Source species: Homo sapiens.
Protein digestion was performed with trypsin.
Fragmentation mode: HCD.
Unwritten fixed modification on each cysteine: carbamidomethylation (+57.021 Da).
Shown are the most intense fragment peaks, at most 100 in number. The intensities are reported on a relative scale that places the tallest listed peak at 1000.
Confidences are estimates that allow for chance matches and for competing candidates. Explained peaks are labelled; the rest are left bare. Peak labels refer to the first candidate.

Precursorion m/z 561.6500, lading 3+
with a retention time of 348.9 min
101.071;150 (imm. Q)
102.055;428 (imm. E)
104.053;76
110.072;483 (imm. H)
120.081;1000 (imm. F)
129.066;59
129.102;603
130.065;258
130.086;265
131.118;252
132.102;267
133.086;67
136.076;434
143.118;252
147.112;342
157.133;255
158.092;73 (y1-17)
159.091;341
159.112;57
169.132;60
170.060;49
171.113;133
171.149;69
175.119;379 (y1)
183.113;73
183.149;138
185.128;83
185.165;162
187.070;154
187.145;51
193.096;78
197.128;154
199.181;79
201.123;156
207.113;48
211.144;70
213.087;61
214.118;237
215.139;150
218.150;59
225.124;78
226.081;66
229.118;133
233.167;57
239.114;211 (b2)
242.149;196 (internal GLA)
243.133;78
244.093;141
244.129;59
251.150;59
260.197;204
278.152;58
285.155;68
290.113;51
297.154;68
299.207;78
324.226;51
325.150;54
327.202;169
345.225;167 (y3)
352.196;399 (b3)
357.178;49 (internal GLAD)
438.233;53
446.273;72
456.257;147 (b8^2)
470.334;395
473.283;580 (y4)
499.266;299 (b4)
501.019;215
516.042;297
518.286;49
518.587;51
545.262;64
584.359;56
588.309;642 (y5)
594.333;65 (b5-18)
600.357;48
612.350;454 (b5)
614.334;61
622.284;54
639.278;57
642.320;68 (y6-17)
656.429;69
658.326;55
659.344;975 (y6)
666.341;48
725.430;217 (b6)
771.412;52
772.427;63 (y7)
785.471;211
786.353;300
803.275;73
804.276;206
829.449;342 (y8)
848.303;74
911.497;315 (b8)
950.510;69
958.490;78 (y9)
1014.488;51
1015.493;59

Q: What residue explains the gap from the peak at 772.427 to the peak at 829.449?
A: The distance between the peaks is 57.022, which fits the residue mass of glycine (G), 57.021.

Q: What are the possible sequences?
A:
  THLFILEGLADQGLR - 0.90

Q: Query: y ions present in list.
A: y1, y3, y4, y5, y6, y7, y8 and y9.

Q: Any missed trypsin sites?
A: Missed sites: 0.